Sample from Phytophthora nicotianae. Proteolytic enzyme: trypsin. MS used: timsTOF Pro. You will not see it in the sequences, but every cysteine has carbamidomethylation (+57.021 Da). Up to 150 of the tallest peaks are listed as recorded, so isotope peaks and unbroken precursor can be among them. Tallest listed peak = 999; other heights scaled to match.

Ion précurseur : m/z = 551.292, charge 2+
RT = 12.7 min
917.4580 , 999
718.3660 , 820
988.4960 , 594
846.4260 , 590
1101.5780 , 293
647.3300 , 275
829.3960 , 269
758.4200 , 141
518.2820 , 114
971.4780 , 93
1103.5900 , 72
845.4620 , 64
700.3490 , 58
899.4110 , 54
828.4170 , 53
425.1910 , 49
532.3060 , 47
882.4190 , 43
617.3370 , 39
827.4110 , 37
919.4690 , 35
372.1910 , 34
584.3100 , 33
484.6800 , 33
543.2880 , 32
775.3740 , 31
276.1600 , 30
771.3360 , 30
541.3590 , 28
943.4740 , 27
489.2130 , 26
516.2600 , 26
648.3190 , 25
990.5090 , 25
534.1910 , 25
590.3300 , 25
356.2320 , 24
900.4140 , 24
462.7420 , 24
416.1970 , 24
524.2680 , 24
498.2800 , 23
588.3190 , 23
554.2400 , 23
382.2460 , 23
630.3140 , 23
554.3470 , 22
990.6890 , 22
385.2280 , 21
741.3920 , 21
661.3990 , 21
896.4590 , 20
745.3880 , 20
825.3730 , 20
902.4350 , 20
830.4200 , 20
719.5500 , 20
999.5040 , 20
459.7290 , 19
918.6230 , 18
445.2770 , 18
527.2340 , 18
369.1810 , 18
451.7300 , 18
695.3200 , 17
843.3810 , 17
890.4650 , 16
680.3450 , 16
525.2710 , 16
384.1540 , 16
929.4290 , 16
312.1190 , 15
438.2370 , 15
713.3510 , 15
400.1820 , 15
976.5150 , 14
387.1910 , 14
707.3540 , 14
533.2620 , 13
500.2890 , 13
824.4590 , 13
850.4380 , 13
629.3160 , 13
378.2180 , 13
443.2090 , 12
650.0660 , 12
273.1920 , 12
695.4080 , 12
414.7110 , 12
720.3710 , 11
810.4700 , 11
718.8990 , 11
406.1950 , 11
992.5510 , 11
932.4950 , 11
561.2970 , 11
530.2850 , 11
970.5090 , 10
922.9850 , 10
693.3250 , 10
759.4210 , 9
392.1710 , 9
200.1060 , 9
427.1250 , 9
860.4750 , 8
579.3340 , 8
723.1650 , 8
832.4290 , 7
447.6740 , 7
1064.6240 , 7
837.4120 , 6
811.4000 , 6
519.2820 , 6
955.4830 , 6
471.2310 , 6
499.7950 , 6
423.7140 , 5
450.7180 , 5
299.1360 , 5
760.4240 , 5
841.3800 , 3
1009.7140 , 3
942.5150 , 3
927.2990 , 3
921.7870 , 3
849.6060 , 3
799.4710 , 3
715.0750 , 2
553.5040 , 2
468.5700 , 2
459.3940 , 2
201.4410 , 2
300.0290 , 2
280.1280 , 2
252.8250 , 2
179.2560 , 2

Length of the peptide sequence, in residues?
Residues: 10.

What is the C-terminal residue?
K = lysine.

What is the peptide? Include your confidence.
LAAQAELEEK
Probability: 0.99

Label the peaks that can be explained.
y2 = 276.1600 | y4 = 518.2820 | y5 = 647.3300 | y6 = 718.3660 | y7 = 846.4260 | y7 2+ = 423.7140 | y8 = 917.4580 | y9 = 988.4960 | b6 = 584.3100 | b9 = 955.4830 | y3-H2O = 387.1910 | y5-H2O = 629.3160 | y5-NH3 = 630.3140 | y6-H2O = 700.3490 | y7-H2O = 828.4170 | y7-NH3 = 829.3960 | y7-H2O 2+ = 414.7110 | y8-NH3 2+ = 450.7180 | y9-H2O = 970.5090 | y9-NH3 = 971.4780 | b5-NH3 = 438.2370 | precursor = 1101.5780 | internal-AQ = 200.1060 | internal-AQAE = 400.1820 | y4 isotope = 519.2820

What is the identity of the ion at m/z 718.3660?
The signal at m/z 718.3660 is annotated y6: the last 6 residues (AELEEK), charge 1+.

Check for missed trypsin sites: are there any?
The peptide contains none.

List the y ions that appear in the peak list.
y2, y4, y5, y6, y7, y8 and y9.